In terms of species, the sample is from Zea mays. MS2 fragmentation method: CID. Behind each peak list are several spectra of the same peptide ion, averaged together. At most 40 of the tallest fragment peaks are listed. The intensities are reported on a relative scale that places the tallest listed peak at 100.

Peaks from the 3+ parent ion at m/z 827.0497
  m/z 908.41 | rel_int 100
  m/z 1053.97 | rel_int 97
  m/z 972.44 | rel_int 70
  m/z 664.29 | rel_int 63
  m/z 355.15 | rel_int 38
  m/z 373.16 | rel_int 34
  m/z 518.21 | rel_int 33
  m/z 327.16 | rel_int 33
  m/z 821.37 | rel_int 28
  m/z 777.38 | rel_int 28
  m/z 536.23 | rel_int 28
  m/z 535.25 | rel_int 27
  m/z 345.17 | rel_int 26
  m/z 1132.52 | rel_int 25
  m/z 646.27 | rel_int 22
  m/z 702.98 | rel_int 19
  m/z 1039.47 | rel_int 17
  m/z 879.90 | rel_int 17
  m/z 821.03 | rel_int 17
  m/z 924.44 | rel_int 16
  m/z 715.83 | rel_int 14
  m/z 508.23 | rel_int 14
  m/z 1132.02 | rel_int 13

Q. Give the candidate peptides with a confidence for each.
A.
#1 ESGVYQGGDRPFFDFLESC(cam)LR (99%)

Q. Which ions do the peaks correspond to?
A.
  345.17 a4
  355.15 b4-H2O
  373.16 b4
  508.23 a5
  518.21 b5-H2O
  535.25 y4
  536.23 b5
  646.27 b6-H2O
  715.83 y11++
  777.38 y6
  821.03 parent-H2O+++
  821.37 parent-NH3+++
  879.90 y14++
  908.41 b16++
  924.44 y7
  972.44 y16++
  1039.47 y8
  1053.97 y17++
  1132.02 y19++
  1132.52 y19++ 13C